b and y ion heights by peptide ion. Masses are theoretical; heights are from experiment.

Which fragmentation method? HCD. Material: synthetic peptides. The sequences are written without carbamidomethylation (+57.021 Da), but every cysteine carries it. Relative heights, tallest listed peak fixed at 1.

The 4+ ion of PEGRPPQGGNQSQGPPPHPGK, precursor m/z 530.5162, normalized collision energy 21
147.113	0.03 (y1)
204.134	0.03 (y2)
227.103	0.07 (b2)
301.187	0.48 (y3)
365.206	0.83 (y7^2)
393.716	0.61 (y8^2)
438.720	0.04 (b9^2)
457.746	0.15 (y9^2)
495.741	0.16 (b10^2)
501.262	0.13 (y10^2)
535.299	0.10 (y5)
559.771	0.89 (b11^2)
603.286	0.64 (b12^2)
606.959	0.80 (b18^3)
631.654	0.16 (y19^3)
632.352	0.44 (y6)
658.317	0.13 (b20^3)
667.316	0.47 (b13^2)
674.668	0.15 (y20^3)
695.827	0.65 (b14^2)
729.404	0.79 (y7)
786.426	1.00 (y8)
914.484	0.16 (y9)

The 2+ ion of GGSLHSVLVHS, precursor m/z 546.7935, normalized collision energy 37
202.082	0.16 (b3)
243.109	1.00 (y2)
342.177	0.09 (y3)
389.714	0.13 (y7^2)
452.225	0.21 (b5)
455.261	0.13 (y4)
539.257	0.20 (b6)
554.330	0.07 (y5)
638.326	0.38 (b7)
641.362	0.13 (y6)
751.410	0.53 (b8)
778.421	0.18 (y7)
850.478	0.30 (b9)

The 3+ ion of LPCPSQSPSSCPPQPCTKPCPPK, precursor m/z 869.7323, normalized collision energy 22
211.144	0.07 (b2)
341.218	0.15 (y3)
371.175	0.36 (b3)
542.768	0.46 (y9^2)
598.302	0.12 (y5)
655.323	0.04 (y11^2)
683.318	0.08 (b6)
703.850	1.00 (y12^2)
770.350	0.13 (b7)
783.865	0.03 (y13^2)
827.444	0.03 (y7)
870.897	0.60 (y15^2)
919.423	0.21 (y16^2)
962.939	0.12 (y17^2)
987.475	0.04 (y8)
1084.528	0.66 (y9)
1119.011	0.57 (y20^2)
1199.026	0.13 (y21^2)
1201.498	0.50 (b11)
1309.639	0.13 (y11)
1406.692	0.05 (y12)

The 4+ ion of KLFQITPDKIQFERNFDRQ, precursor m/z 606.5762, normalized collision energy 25
147.076	0.13 (y1)
242.186	0.10 (b2)
303.178	0.09 (y2)
366.226	0.24 (b6^2)
418.212	0.03 (y6^2)
451.562	0.07 (y10^3)
494.260	0.21 (y11^3)
517.313	0.11 (b4)
556.268	0.10 (y8^2)
564.953	0.52 (y13^3)
592.856	0.08 (b10^2)
598.636	0.21 (y14^3)
620.297	0.36 (y9^2)
630.397	0.30 (b5)
636.331	0.08 (y15^3)
676.839	0.34 (y10^2)
679.017	0.13 (y16^3)
707.709	0.09 (b17^3)
728.039	0.71 (y17^3)
731.445	0.17 (b6)
740.886	0.09 (y11^2)
765.734	0.72 (y18^3)
798.400	0.06 (y12^2)
846.926	1.00 (y13^2)
897.450	0.14 (y14^2)
943.525	0.09 (b8)
953.992	0.07 (y15^2)

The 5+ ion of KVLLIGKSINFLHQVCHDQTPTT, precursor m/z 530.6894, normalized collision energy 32
120.066	1.00 (y1)
221.113	0.04 (y2)
228.171	0.07 (b2)
318.166	0.03 (y3)
341.255	0.09 (b3)
454.339	0.20 (b4)
488.641	0.03 (b13^3)
533.853	0.05 (b10^2)
567.423	0.12 (b5)
607.387	0.03 (b11^2)
624.444	0.03 (b6)
701.723	0.25 (b18^3)
732.458	0.06 (b13^2)
744.409	0.17 (b19^3)
778.091	0.06 (b20^3)